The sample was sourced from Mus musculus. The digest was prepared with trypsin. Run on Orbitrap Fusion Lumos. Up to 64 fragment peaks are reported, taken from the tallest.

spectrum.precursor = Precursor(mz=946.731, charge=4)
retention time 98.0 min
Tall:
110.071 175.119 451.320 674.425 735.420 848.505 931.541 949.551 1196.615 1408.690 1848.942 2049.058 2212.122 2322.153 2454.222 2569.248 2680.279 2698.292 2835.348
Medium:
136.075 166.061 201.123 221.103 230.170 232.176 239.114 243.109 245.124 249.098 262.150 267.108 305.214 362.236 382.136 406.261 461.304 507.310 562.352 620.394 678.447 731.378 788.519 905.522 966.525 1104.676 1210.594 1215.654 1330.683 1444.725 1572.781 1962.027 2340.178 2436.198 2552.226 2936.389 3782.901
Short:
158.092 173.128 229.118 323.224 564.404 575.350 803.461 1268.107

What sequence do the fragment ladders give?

The neutral mass calculated from the precursor m/z 946.731 and charge 4+ is 3782.895 Da.

y-ion ladder, read starting at the C-terminus, from H2O plus a proton (19.018):
y1 175.119: +156.101 = R
y2 262.150: +87.031 = S
y? 575.350: +313.200 = a gap that this step does not resolve
y? 674.425: +99.075 = V
y? 803.461: +129.036 = E
y? 966.525: +163.064 = Y
y? 1196.615: +230.090 = a mass that would fit E + T, or M + V
y? 1408.690: +212.075 = a mass that would fit D + P
y? 1848.942: +440.252 = a gap that this step does not resolve
y? 1962.027: +113.085 = L/I
y? 2049.058: +87.031 = S
y? 2212.122: +163.064 = Y
y? 2340.178: +128.056 = Q
y? 2454.222: +114.044 = N
y? 2569.248: +115.026 = D
y? 2698.292: +129.044 = E
y? 2835.348: +137.056 = H
y? 2936.389: +101.041 = T
MH+ minus the last y ion: 847.51 = a gap that this step does not resolve

Starting from a proton (1.007), the b series reads from the N-terminus:
b1 406.261: +405.254 = T with the terminal +304.21
b2 507.310: +101.049 = T
b3 620.394: +113.084 = L/I
b4 735.420: +115.026 = D
b5 848.505: +113.085 = L/I
b6 949.551: +101.046 = T
b8 1215.654: +266.103 = a mass that would fit E + H
b9 1330.683: +115.029 = D
b10 1444.725: +114.042 = N
b11 1572.781: +128.056 = Q

Result: [TMTpro]-TTLDLTHEDNQYSL<gap 440.252><gap 212.075><gap 230.090>YEV<gap 313.200>SR, incomplete where a mass is shown. I and L are not distinguished.

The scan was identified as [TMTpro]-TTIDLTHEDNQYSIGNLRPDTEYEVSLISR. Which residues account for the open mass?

Gap 440.252 -> GNLR (440.250)
Gap 212.075 -> PD (212.080)
Gap 230.090 -> TE (230.090)
Gap 313.200 -> SLI (313.200)
Peptide mass: 3782.892 Da (calculated).

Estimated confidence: 0.99
Interpreted peaks:
175.119,y1
262.150,y2
575.350,y5
674.425,y6
803.461,y7
966.525,y8
1196.615,y10
1408.690,y12
1848.942,y16
1962.027,y17
2049.058,y18
2212.122,y19
2340.178,y20
2454.222,y21
2569.248,y22
2698.292,y23
2835.348,y24
2936.389,y25
406.261,b1
507.310,b2
620.394,b3
735.420,b4
848.505,b5
949.551,b6
1215.654,b8
1330.683,b9
1444.725,b10
1572.781,b11
158.092,y1-NH3
245.124,y2-NH3
2322.153,y20-H2O
2436.198,y21-H2O
2552.226,y22-NH3
2680.279,y23-H2O
931.541,b6-H2O
173.128,internal SI-CO
201.123,internal SI
221.103,internal TH-H2O
229.118,internal ID
239.114,internal TH
243.109,internal NQ
249.098,internal HE-H2O
267.108,internal HE
382.136,internal HED
110.071,immonium H
136.075,immonium Y
305.214,cleaved tag